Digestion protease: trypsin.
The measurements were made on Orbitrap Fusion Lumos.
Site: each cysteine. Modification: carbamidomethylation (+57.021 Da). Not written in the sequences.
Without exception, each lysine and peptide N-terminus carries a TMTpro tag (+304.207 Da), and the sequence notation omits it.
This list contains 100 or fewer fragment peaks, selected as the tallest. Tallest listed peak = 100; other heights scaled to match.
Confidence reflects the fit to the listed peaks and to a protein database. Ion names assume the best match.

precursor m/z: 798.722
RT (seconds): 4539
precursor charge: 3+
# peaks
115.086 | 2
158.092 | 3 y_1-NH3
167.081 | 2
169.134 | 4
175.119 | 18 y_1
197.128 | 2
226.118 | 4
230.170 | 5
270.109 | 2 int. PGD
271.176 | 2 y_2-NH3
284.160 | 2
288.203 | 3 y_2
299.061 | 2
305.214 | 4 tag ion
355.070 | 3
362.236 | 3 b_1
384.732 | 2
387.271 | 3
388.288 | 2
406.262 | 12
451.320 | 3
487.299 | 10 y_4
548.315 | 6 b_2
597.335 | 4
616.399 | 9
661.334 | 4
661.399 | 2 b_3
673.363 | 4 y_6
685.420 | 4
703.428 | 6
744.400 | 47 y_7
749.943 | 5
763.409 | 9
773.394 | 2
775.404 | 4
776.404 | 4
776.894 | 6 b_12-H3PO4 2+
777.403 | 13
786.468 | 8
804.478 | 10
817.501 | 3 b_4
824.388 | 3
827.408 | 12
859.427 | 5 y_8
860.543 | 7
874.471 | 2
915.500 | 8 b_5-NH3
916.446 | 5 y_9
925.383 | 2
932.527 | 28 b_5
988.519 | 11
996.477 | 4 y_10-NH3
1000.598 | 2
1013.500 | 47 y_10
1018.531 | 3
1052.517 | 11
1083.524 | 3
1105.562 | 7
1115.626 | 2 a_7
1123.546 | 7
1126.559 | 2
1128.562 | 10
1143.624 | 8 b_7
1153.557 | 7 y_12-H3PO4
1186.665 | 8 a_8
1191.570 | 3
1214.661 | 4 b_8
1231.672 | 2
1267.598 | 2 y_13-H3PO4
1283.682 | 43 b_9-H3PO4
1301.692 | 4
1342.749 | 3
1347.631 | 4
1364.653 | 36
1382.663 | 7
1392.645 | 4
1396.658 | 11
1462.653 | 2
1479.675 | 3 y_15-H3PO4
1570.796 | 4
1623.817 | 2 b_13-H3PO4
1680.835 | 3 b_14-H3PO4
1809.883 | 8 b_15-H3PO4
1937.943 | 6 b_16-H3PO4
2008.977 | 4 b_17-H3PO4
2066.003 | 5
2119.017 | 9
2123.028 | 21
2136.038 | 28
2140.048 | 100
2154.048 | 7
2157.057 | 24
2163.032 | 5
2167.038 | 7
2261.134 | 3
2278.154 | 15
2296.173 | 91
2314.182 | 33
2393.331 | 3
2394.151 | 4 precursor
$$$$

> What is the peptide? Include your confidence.
GWLRDPNAS[+79.9663]PGDAGEQAIR [high]

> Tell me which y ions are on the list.
y1, y2, y4, y6, y7, y8, y9 and y10.

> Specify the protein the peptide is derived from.
Vinculin (Vcl, Q64727), residues 282 to 300.

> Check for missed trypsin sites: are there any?
No cut occurred after R4, so the count is 1.